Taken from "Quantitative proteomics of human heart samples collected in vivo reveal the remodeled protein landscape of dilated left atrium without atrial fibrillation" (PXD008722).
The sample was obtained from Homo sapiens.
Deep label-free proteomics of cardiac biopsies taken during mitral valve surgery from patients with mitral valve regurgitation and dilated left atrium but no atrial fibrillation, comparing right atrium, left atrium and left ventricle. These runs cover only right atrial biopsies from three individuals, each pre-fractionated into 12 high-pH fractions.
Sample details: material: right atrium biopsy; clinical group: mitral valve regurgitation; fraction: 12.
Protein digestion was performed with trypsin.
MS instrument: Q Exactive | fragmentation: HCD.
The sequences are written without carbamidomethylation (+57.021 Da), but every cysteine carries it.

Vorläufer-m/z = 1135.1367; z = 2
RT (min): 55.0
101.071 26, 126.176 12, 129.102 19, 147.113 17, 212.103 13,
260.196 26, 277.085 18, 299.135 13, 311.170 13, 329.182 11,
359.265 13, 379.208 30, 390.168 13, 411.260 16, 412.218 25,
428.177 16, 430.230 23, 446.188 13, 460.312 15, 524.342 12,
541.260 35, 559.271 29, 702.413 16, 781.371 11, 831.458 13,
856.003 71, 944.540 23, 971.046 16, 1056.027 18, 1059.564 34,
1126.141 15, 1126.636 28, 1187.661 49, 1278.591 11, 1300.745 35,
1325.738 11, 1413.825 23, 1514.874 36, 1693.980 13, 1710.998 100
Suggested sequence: LSQTEPVTLIKDIENQTVLK [0.99]
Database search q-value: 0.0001
Source protein: Titin (TTN, Q8WZ42)
Residues: 9577-9596
Protein's organism: Homo sapiens
Precursor neutral mass: 2268.259 Da
Stretches of unproven order: L1-Q3, P6-V7, N15-Q16
Peaks accounted for:
* 147.11 = y1
* 260.20 = y2
* 359.27 = y3
* 460.31 = y4
* 702.41 = y6
* 831.46 = y7
* 944.54 = y8
* 1059.56 = y9
* 1187.66 = y10
* 1300.75 = y11
* 1413.83 = y12
* 1514.87 = y13
* 1711.00 = y15
* 856.00 = y15^2
* 971.05 = y17^2
* 329.18 = b3
* 430.23 = b4
* 559.27 = b5
* 1325.74 = b12
* 129.10 = y1-18
* 1693.98 = y15-17
* 311.17 = b3-18
* 412.22 = b4-18
* 541.26 = b5-18
* 411.26 = int. PVTL
* 446.19 = int. SQTE
* 524.34 = int. PVTLI
* 101.07 = immonium Q